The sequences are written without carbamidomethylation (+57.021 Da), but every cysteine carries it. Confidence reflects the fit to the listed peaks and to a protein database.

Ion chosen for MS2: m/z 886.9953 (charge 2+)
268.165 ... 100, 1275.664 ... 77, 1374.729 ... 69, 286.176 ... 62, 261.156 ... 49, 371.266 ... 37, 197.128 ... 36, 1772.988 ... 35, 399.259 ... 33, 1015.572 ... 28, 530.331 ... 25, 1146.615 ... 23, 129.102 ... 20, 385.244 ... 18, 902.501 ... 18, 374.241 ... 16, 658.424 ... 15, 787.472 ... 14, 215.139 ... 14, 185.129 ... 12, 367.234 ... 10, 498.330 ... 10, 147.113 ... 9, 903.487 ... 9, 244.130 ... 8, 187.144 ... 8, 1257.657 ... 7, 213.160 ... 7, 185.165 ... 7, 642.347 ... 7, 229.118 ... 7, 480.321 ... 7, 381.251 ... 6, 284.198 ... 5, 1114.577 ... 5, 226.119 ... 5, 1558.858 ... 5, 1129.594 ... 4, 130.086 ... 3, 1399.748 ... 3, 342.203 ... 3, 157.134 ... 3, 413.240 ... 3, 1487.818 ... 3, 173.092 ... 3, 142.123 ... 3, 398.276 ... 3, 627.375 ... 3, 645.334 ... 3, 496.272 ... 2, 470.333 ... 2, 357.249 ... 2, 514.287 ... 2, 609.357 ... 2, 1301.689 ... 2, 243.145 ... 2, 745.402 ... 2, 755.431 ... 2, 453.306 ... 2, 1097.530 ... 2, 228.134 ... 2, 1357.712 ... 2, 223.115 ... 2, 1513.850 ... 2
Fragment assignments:
268.165 → b3-18
1275.664 → y11
1374.729 → y12
286.176 → b3
261.156 → y2
371.266 → a4
197.128 → b2-18
1772.988 → precursor
399.259 → b4
1015.572 → y9
530.331 → y5
1146.615 → y10
129.102 → y1-18
385.244 → internal TALV
902.501 → y8
374.241 → y3
658.424 → y6
787.472 → y7
215.139 → b2
185.129 → internal AL
498.330 → b5
147.113 → y1
244.130 → y2-17
187.144 → a2
1257.657 → y11-18
213.160 → internal LV
185.165 → internal LV-28
229.118 → internal VE
480.321 → b5-18
381.251 → b4-18
284.198 → internal ALV
1558.858 → y14
1129.594 → y10-17
130.086 → y1-17
1399.748 → b13
342.203 → internal LVE
157.134 → internal AL-28
413.240 → internal ALVE
1487.818 → y13
173.092 → internal TA
398.276 → internal KGVI
627.375 → b6
470.333 → a5
609.357 → b6-18
243.145 → y2-18
228.134 → internal IN
1357.712 → y12-17
Top candidate: LTALVEMLDEKGVINK
Estimated confidence: very strong, 99%
PTMs: none; Calculated mass: 1771.9754 Da; Mass error: +0.4 ppm; Matched intensity: 93%; Cleavages seen: 13 of 15; Neutral mass: 1771.976 Da; Order taken from the database: L1-T2, G12-V13

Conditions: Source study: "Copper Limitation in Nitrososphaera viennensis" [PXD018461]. This one is from Nitrososphaera viennensis EN76. Protein cleavage by trypsin. The mass spectrometer used for acquisition was Q Exactive Plus. Processing: isotope clusters collapsed and converted to charge 1; other peaks left as measured.